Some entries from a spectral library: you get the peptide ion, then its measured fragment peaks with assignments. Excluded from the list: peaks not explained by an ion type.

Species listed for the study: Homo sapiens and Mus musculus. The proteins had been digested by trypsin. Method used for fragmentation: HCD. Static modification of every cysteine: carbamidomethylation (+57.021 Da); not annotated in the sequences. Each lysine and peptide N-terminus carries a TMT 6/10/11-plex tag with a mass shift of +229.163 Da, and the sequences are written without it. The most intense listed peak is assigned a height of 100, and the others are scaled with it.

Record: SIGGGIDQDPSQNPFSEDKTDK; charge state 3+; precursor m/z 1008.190
185.092/8.1 <internal PS>
230.170/100.0 <tag ion>
289.209/10.6 <a1+>
313.151/8.9 <internal PSQ>
317.201/39.1 <b1+>
376.274/51.6 <y1+>
402.292/17.0 <a2+>
430.284/27.5 <b2+>
475.307/29.5 <y4++>
487.306/14.2 <b3+>
491.301/7.8 <y2+>
544.331/14.6 <b4+>
592.349/13.0 <y3+>
601.350/34.3 <b5+>
686.442/9.9 <a6+>
714.430/18.8 <b6+>
762.921/19.6 <y9++>
763.423/20.7 <y9++ M+1>
829.461/40.1 <b7+>
949.612/17.2 <y4+>
957.521/16.4 <b8+>
976.008/21.8 <y13++>
976.503/36.1 <y13++ M+1>
1064.621/8.5 <y5+>
1072.543/75.4 <b9+>
1524.833/14.4 <y9+>
1525.829/16.7 <y9+ M+1>
Conf.: 0.99